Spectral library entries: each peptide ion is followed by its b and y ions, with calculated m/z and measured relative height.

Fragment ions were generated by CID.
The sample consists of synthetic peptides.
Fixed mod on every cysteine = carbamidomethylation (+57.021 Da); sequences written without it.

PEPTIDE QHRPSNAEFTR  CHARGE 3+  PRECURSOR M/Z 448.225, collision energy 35
175.119 110 y1
212.121 50 y3^2+
276.167 160 y2
303.659 30 b5^2+
312.161 90 y5^2+
360.680 40 b6^2+
369.182 30 y6^2+
396.199 30 b7^2+
412.698 40 y7^2+
422.226 90 b3
423.235 999 y3
461.225 390 y8^2+
534.255 60 b9^2+
539.275 699 y9^2+
552.278 579 y4
584.778 40 b10^2+
606.311 20 b5
607.805 100 y10^2+
623.315 260 y5
720.354 10 b6
737.358 40 y6
824.390 20 y7
921.442 20 y8

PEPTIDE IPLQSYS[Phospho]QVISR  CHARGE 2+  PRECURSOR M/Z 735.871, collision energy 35
211.144 30 b2
262.151 150 y2
324.228 50 b3
375.235 190 y3
385.184 20 y6^2+
452.287 140 b4
474.303 100 y4
510.232 10 y8^2+
539.319 50 b5
574.261 50 y9^2+
602.362 170 y5
630.803 490 y10^2+
679.329 999 y11^2+
702.382 80 b6
769.360 110 y6
869.380 10 b7
932.424 60 y7
997.439 10 b8
1019.456 270 y8
1096.507 60 b9
1209.592 60 b10
1260.598 100 y10
1357.651 10 y11

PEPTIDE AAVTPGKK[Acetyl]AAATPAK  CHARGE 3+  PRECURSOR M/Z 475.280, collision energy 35
143.081 20 b2
147.113 10 y1
242.150 110 b3
313.187 100 b7^2+
315.203 40 y3
343.198 40 b4
398.240 30 b8^2+
416.250 30 y4
433.758 90 b9^2+
469.277 120 b10^2+
487.287 50 y5
497.272 20 b6
504.795 20 b11^2+
541.322 100 y11^2+
555.319 10 b12^2+
558.325 90 y6
591.846 999 y12^2+
625.367 10 b7
629.362 110 y7
639.364 20 b14^2+
641.380 50 y13^2+
866.509 10 b9

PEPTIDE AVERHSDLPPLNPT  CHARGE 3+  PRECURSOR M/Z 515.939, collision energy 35
217.118 120 y2
331.161 10 y3
398.191 60 b7^2+
444.245 10 y4
454.733 160 b8^2+
456.257 20 b4
503.259 30 b9^2+
608.328 120 b11^2+
665.349 999 b12^2+
713.875 30 b13^2+
908.458 40 b8

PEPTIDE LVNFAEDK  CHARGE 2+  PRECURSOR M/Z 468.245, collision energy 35
213.160 220 b2
262.140 40 y2
327.203 60 b3
362.169 20 y6^2+
391.182 20 y3
462.219 50 y4
545.308 10 b5
609.288 100 y5
674.351 20 b6
723.331 999 y6
789.378 20 b7
822.399 40 y7

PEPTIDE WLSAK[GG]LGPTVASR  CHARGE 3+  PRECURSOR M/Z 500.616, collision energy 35
175.119 30 y1
262.151 70 y2
300.171 280 b2
315.682 400 y6^2+
333.188 170 y3
344.193 150 y7^2+
350.692 40 b5^2+
387.203 70 b3
400.735 70 y8^2+
407.235 90 b6^2+
432.257 140 y4
435.745 190 b7^2+
458.240 30 b4
484.272 60 b8^2+
521.804 60 y9^2+
533.304 100 y5
534.795 40 b9^2+
557.322 140 y10^2+
584.330 60 b10^2+
600.838 999 y11^2+
619.848 50 b11^2+
630.357 380 y6
657.380 80 y12^2+
663.364 20 b12^2+
687.378 210 y7
700.378 60 b5
800.462 60 y8
813.462 70 b6
870.483 120 b7

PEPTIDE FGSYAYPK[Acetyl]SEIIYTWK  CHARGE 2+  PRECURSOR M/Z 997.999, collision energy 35
333.192 10 y2
434.240 30 y3
455.193 10 b4
526.230 40 b5
597.303 80 y4
643.309 40 b11^2+
653.856 70 y10^2+
689.293 110 b6
710.387 40 y5
735.387 90 y11^2+
823.471 20 y6
852.438 20 y13^2+
895.954 10 y14^2+
952.514 20 y7
956.451 40 b8
1039.546 60 y8
1043.483 10 b9
1209.651 20 y9
1285.610 20 b11
1306.704 999 y10
1398.694 50 b12
1469.767 230 y11
1540.805 60 y12
1561.757 30 b13

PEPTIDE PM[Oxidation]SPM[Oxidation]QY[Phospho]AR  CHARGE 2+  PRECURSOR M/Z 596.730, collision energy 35
175.119 50 y1
245.095 420 b2
246.156 60 y2
332.127 270 b3
382.643 40 y5^2+
429.180 50 b4
431.170 180 y6^2+
474.686 310 y7^2+
489.186 210 y3
548.204 649 y8^2+
576.216 280 b5
617.244 120 y4
704.274 70 b6
764.280 120 y5
861.332 899 y6
947.304 50 b7
948.365 999 y7
1018.341 120 b8
1095.400 30 y8

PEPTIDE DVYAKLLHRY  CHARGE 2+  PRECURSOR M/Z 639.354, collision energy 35
215.103 46 b2
338.182 184 y2
378.166 277 b3
415.256 108 y6^2+
449.203 154 b4
450.774 138 y7^2+
470.766 46 b8^2+
475.241 338 y3
532.306 492 y8^2+
548.817 999 b9^2+
577.298 123 b5
581.840 538 y9^2+
588.325 553 y4
690.382 184 b6
701.409 645 y5
803.466 108 b7
829.504 323 y6
900.541 154 y7
940.525 108 b8
1063.605 123 y8
1096.626 46 b9